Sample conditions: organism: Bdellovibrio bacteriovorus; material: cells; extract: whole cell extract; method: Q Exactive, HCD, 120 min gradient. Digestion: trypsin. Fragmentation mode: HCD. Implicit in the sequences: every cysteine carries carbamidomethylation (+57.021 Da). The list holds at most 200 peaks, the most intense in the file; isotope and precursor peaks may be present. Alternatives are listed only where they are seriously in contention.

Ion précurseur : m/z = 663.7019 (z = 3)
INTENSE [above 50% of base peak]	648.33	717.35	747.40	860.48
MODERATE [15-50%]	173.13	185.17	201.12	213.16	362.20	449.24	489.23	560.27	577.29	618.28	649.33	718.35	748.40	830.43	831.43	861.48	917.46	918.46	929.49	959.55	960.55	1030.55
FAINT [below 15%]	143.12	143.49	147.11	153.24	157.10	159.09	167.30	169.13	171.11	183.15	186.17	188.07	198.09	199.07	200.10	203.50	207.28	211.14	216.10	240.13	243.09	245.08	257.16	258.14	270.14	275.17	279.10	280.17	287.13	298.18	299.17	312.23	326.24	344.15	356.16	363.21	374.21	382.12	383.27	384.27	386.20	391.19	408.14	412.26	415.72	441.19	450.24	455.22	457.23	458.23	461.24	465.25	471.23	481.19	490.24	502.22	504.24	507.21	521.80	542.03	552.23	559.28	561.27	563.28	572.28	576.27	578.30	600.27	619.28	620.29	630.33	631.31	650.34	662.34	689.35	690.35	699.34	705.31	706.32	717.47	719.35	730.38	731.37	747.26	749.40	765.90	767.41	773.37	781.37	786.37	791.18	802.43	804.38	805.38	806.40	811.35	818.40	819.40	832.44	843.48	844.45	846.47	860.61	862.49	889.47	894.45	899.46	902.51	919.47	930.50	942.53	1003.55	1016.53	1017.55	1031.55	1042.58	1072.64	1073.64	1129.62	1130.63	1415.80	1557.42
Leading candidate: ISPLYDEVIVLVAQSSQK
Confidence: 99%
PTMs: none
Monoisotopic mass: 1988.0830 Da
Mass error: +0.4 ppm
Backbone bonds with an ion: 14 of 17
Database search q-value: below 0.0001
Protein match: Phosphopantetheine adenylyltransferase (coaD, Q6MQ60)
Position in protein: 25-42
Neutral mass: 1988.084 Da
Residues whose order the peaks leave open: I1-S2, L4-D6
Ion assignments:
  747.40 y7
  648.33 y6
  860.48 y8
  717.35 internal PLYDEV
  449.24 y4
  748.40 y7 13C
  917.46 b8
  959.55 y9
  649.33 y6 13C
  489.23 internal PLYD
  861.48 y8 13C
  577.29 y5
  718.35 internal PLYDEV 13C
  618.28 internal PLYDE
  929.49 y17-H2O++
  213.16 internal VI
  185.17 internal VI-CO
  918.46 b8 13C
  201.12 b2
  560.27 y5-NH3
  173.13 a2
  960.55 y9 13C
  362.20 y3
  1030.55 b9
  211.14 internal PL
  619.28 internal PLYDE 13C
  374.21 y7++
  183.15 internal PL-CO
  689.35 b6
  1031.55 b9 13C
  1072.64 y10
  818.40 b7
  1073.64 y10 13C
  450.24 y4 13C
  899.46 b8-H2O
  631.31 y6-NH3
  559.28 y5-H2O
  1129.62 b10
  147.11 y1
  258.14 y2-NH3
  200.10 internal AQ
  719.35 internal PLYDEV 13C2
  819.40 b7 13C
  507.21 internal YDEV
  862.49 y8 13C2
  749.40 y7 13C2
  280.17 b3-H2O
  919.47 b8 13C2
  298.18 b3
  561.27 y5-NH3 13C
  275.17 y2
  299.17 internal VAQ
  650.34 y6 13C2
  578.30 y5 13C
  490.24 internal PLYD 13C
  1130.63 b10 13C
  730.38 y7-NH3
  257.16 y2-H2O
  344.15 internal DEV
  942.53 y9-NH3
  363.21 y3 13C
  216.10 internal QS
  312.23 internal VIV
  386.20 internal VAQS
  279.10 internal YD
  383.27 internal VLVA
  287.13 internal AQS
  846.47 y15++
  412.26 internal LVAQ
  461.24 internal SPLY
  245.08 internal DE
  198.09 internal QS-H2O
  143.12 internal VA-CO
  326.24 internal IVL
  186.17 internal VI-CO 13C
  171.11 internal VA